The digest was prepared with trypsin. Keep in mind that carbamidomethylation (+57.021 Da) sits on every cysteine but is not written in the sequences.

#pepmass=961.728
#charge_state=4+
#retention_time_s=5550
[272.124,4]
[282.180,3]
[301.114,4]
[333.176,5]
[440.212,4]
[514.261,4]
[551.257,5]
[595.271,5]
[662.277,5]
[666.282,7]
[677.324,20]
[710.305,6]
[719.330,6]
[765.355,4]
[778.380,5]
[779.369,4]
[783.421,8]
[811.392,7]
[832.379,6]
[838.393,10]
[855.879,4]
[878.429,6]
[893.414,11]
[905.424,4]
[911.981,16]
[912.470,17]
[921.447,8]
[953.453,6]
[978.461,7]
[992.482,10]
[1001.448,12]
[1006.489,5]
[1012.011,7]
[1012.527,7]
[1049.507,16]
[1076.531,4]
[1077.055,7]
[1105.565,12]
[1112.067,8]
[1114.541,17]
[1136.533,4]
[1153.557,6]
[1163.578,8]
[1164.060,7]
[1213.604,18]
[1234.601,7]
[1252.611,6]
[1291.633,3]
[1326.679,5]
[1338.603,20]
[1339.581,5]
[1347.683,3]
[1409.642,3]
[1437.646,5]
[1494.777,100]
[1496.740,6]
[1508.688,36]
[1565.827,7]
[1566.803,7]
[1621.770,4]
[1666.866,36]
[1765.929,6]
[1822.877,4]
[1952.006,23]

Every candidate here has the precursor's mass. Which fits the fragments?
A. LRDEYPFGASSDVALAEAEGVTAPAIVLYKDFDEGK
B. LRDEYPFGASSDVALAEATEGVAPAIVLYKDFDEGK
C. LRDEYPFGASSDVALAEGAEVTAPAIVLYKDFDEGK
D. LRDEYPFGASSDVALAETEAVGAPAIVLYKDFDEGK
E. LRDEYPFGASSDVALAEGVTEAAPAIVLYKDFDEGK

A, LRDEYPFGASSDVALAEAEGVTAPAIVLYKDFDEGK. The b and y ion matches total 30 for A, 27 for B, 28 for C, 26 for D and 27 for E.

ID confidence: very high
Peak identities:
- y13, 1494.777
- y15, 1666.866
- b14, 1508.688
- y18, 1952.006
- b5, 677.324
- b12, 1338.603
- y10, 1213.604
- y9, 1114.541
- b9, 1049.507
- y17++, 911.981
- y8, 1001.448
- y7, 838.393
- b7, 921.447
- y14++, 783.421
- y21++, 1112.067
- y14, 1565.827
- y19++, 1012.011
- b8, 978.461
- b15++, 811.392
- b13++, 719.330
- y6, 710.305
- y16, 1765.929
- y3, 333.176
- y5, 595.271
- y11, 1326.679
- b13, 1437.646
- b4, 514.261
- y20++, 1076.531
- b10, 1136.533
- b15, 1621.770
- internal AEA, 272.124
- internal PAI, 282.180